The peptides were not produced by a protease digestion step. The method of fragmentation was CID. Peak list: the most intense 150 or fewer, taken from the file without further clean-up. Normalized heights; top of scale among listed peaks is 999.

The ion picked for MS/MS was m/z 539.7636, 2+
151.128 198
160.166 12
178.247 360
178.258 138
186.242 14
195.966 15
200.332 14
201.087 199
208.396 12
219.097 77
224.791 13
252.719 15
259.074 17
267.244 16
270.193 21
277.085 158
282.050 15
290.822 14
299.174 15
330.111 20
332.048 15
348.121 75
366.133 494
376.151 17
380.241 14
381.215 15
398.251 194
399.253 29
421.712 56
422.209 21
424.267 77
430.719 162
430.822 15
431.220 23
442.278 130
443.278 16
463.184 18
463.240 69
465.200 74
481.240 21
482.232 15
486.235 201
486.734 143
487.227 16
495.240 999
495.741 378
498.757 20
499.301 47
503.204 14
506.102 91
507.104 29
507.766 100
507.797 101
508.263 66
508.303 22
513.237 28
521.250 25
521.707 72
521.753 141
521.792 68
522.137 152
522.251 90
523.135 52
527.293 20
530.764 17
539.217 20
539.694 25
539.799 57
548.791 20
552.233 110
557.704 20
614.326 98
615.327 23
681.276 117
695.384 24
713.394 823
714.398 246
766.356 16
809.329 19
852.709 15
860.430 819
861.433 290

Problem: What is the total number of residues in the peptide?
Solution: 9 amino acid residues.

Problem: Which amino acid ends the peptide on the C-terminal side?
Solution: Alanine, i.e. A.

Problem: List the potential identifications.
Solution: RLQESVM[Oxidation]EA (99%)

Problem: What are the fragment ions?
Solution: 201.087 y2-H2O, 219.097 y2, 259.074 internal M[Oxidation]E-H2O, 270.193 b2, 277.085 internal M[Oxidation]E, 348.121 y3-H2O, 366.133 y3, 376.151 internal VM[Oxidation]E, 380.241 b3-H2O, 398.251 b3, 399.253 b3 iso1, 421.712 b7-H2O++, 430.719 b7++, 431.220 b7++ iso1, 463.184 internal ESVM[Oxidation], 465.200 y4, 486.235 b8-H2O++, 486.734 b8-H2O++ iso1, 495.240 b8++, 495.741 b8++ iso1, 499.301 a4, 507.766 p-CH4SO++, 508.263 p-CH4SO++ iso1, 527.293 b4, 552.233 y5, 614.326 b5, 615.327 b5 iso1, 681.276 y6, 695.384 b6-H2O, 713.394 b6, 714.398 b6 iso1, 809.329 y7, 860.430 b7, 861.433 b7 iso1

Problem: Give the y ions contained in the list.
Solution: y2, y3, y4, y5, y6 and y7.